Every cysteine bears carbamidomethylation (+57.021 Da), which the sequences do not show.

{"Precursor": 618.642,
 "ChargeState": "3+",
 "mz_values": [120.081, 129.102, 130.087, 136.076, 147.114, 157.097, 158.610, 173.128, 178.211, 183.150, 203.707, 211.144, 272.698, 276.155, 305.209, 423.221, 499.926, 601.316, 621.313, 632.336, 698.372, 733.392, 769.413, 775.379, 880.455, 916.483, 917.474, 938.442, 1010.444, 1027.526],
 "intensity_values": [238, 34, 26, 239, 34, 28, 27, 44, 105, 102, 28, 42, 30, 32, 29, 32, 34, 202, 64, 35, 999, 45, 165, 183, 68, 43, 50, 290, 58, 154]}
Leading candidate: KDFMVPGYFAPPEVEK
Chance of being right: 0.99
Also possible: none
Mods: none
Share of listed intensity explained: 75%
Cleavages seen: 8 of 15
Residues the ladder does not order: K1-V5, P6-G7, P12-V14
Interpreted peaks:
  147.114 y1
  276.155 y2
  601.316 y5
  698.372 y6
  769.413 y7
  916.483 y8
  621.313 b5
  775.379 b7
  938.442 b8
  129.102 y1-H2O
  130.087 y1-NH3
  423.221 internal-PPEV
  120.081 imm. F
  136.076 imm. Y

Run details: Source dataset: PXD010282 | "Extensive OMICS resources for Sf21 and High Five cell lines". Organisms in this study: Spodoptera frugiperda and Trichoplusia ni. Conditions of this sample: strain: High Five; material: cells; extract: tryptic peptides, high pH reversed-phase prefractionated; method: MaxQuant Andromeda peak list, HCD FTMS. Cleavage enzyme: trypsin. Processing: isotope clusters collapsed and converted to charge 1; other peaks left as measured.